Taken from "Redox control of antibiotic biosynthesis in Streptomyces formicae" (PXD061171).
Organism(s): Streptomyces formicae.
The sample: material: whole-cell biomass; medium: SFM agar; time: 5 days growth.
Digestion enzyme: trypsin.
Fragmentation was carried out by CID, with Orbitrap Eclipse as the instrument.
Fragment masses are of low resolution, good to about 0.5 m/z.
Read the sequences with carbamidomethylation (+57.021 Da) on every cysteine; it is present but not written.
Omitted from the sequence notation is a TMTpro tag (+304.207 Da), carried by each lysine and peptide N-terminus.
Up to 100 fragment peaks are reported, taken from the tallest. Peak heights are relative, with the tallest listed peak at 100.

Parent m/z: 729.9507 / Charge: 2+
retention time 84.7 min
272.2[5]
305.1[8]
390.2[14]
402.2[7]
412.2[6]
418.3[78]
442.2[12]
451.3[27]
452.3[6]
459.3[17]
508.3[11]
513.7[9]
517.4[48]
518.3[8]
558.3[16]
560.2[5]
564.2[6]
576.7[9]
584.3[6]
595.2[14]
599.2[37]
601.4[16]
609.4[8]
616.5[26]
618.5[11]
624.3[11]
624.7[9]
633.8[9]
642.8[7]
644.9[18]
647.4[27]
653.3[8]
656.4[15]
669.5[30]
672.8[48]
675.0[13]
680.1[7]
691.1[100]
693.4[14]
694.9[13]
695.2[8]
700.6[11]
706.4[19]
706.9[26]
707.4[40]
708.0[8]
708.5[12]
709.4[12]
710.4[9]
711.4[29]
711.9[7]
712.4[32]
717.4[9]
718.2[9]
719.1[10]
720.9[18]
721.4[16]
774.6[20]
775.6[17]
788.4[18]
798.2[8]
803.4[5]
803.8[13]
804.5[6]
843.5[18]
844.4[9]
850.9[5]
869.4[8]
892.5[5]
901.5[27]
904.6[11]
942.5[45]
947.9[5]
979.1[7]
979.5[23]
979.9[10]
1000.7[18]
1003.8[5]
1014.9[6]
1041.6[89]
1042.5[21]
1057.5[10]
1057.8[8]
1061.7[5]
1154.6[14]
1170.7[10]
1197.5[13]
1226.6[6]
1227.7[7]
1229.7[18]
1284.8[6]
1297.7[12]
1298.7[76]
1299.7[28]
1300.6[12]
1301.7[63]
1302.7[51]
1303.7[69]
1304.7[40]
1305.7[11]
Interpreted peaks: 402.2 (y4+), 459.3 (y5+), 558.3 (y6+), 843.5 (y9+), 942.5 (y10+), 1041.6 (y11+), 418.3 (b1+), 517.4 (b2+), 616.5 (b3+), 788.4 (b5+), 901.5 (b6+), 1000.7 (b7+), 1057.8 (b8+), 1170.7 (b9+), 1227.7 (b10+), 1284.8 (b11+), 272.2 (y3-NH3+), 711.4 (y8-NH3+), 390.2 (a1+), 720.9 (precursor-H2O++), 518.3 (b2+ isotope), 844.4 (y9+ isotope), 1042.5 (y11+ isotope)
Best candidate: LVVDGIVGIGGR
Certainty: almost certain, 99%
Alternative assignments: none close
Modifications: only the fixed ones
Elemental formula: C59[13C]7H116N16[15N]2O18
Calculated mass: 1457.8891 Da
Intensity explained: 29%
Backbone bonds with an ion: 10 of 11
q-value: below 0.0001
Order not fixed by the main ion series: D4-G5